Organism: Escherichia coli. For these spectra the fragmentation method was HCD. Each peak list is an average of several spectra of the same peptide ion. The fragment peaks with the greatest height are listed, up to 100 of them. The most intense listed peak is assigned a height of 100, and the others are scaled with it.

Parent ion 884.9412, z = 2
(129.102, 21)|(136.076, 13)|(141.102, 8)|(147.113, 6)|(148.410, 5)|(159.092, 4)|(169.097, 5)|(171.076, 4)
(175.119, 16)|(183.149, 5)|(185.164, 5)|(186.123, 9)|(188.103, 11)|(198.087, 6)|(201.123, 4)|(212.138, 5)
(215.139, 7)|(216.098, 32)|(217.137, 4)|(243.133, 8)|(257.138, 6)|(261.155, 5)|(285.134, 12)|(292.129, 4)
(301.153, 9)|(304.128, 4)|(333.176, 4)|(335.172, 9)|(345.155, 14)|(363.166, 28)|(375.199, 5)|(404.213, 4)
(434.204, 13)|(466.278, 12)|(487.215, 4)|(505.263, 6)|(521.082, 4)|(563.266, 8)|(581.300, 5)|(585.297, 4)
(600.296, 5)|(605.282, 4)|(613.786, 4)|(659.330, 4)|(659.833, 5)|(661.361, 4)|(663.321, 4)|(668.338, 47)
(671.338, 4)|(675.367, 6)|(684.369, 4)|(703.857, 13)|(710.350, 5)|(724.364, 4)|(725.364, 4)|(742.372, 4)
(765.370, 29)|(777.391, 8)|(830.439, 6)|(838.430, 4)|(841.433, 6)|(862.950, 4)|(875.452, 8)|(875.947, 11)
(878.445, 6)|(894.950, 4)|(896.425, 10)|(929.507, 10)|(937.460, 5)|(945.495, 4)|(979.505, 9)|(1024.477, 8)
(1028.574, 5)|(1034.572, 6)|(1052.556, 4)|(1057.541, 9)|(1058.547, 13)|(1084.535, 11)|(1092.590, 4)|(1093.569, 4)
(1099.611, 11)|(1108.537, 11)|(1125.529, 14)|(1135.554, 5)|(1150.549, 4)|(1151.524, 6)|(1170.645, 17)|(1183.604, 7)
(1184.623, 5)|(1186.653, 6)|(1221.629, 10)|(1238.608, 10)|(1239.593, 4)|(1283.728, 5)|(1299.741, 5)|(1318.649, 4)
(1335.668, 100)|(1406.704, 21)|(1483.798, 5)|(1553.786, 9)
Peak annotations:
y1 +K: 147.11
y3 +GE: 333.18
y4 +A: 404.21
y5 +T: 505.26
y7 +GI: 675.37
y9 +FD: 937.46
y10 +F: 1084.54
y11 +V: 1183.60
b2 +KG: 186.12
b3 +N[Deamidated]: 301.15
b5 +AN[Deamidated]: 487.22
b9: 979.51
b11 +DG: 1151.52
y1-H2O: 129.10
b2-NH3: 169.10
b7-NH3: 668.34
b14-NH3(2+): 710.35
parent-H2O(2+): 875.95
y11 M+1: 1184.62
Candidates:
1. KGN[Deamidated]AN[Deamidated]VVFFDGITAGEK (secure, 99%)
PTMs: deamidation on N3 and deamidation on N5; Chemical formula: C79H121N19O27; Calculated monoisotopic mass: 1767.8679 Da; Explained intensity: 20%; Bond coverage: 13 of 16; Protein match: Leu/Ile/Val-binding protein (livJ, P0AD96); Residues: 187-203; Residues whose order the peaks leave open: K1-G2, A4-N5, G15-E16
Probably co-isolated: NTFAPLTQWEDKYR, charge 2, m/z 884.94; its peaks: y1 175.12, b2 216.10, b3 363.17, b4 434.20, y3 466.28, y4 581.30, y6 896.43, y7 1024.48, y8 1125.53, y9 1238.61, y10 1335.67, y11 1406.70, y12 1553.79